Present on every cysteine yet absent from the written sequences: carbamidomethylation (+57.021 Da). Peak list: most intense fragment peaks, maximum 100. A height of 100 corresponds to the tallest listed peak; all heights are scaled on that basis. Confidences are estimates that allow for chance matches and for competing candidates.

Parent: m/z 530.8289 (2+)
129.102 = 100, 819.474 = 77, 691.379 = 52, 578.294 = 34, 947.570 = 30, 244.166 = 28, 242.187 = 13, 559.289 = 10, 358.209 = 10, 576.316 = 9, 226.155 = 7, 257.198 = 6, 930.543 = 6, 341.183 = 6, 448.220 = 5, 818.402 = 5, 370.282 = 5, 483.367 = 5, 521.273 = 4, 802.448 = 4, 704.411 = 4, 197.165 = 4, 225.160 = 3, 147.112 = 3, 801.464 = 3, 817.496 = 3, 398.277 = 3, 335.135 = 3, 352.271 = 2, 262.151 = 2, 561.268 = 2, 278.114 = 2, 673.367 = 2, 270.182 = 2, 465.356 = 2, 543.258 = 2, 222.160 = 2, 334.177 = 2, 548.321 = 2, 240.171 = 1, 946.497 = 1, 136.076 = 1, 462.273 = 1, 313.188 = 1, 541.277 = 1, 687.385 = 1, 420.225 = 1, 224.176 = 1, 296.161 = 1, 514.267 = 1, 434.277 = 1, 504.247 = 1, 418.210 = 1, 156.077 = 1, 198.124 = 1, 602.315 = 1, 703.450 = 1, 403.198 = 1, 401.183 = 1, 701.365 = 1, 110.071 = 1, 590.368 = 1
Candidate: IKKIGYNPK
Estimated confidence: 99%
Calculated monoisotopic mass: 1059.6441 Da; Bond coverage: 8 of 8; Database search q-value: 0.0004; Organism: Caenorhabditis elegans; Precursor neutral mass: 1059.643 Da; Order taken from the database: none
Peak assignments: {"129.102": "y1-18", "136.076": "immonium Y", "147.112": "y1", "224.176": "b2-18", "225.160": "b2-17", "226.155": "y2-18", "242.187": "b2", "244.166": "y2", "257.198": "KK internal", "278.114": "YN internal", "334.177": "IGY internal", "335.135": "GYN internal", "341.183": "y3-17", "352.271": "b3-18", "358.209": "y3", "370.282": "b3", "448.220": "IGYN internal", "462.273": "KIGY internal", "465.356": "b4-18", "483.367": "b4", "504.247": "y4-17", "521.273": "y4", "561.268": "y5-17", "578.294": "y5", "691.379": "y6", "703.450": "b6", "802.448": "y7-17", "817.496": "b7", "819.474": "y7", "930.543": "y8-17", "947.570": "y8"}

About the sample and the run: Species of origin: Caenorhabditis elegans. The sample: strain: syp-4::ha(ie29); gfp::cosa-1(meIs8); genotype: HA-tagged SYP-4, GFP-tagged COSA-1; material: meiotic nuclei from germline; time: young adult (48 hours after L1); medium: peptone-enriched nematode growth medium with E. coli OP50; treatment: bait: anti-HA antibody (SYP-4::HA); extract: anti-HA immunoprecipitation, in-gel digestion. Proteins were cut into peptides with chymotrypsin.